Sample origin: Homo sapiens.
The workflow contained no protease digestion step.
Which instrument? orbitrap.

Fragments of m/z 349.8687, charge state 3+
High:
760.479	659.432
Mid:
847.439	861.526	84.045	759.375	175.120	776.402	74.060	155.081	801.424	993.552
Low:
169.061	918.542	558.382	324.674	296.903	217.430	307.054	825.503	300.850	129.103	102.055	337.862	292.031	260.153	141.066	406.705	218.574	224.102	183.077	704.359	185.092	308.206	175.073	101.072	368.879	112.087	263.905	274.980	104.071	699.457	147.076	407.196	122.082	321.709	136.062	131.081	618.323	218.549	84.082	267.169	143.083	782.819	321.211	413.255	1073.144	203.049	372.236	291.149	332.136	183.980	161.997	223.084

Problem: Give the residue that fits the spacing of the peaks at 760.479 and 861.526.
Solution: Gap of 101.047 observed, consistent with residue mass 101.048 for threonine (T).

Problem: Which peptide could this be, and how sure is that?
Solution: EGTTTVRKR
Match confidence: very strong, 99%

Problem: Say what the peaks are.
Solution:
  74.060 Imm-T
  84.045 Imm-E-H2O
  84.082 Imm-K-NH3
  102.055 a(1)
  112.087 Imm-R-NH3
  169.061 b(2)-H2O
  175.120 y(1)
  321.211 y(5)-H2O++
  321.709 y(5)-NH3++
  372.236 y(6)-NH3++
  558.382 y(4)
  659.432 y(5)
  760.479 y(6)
  861.526 y(7)
  918.542 y(8)

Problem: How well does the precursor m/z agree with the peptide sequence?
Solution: Error +1.0 ppm vs. calculated m/z 349.8684.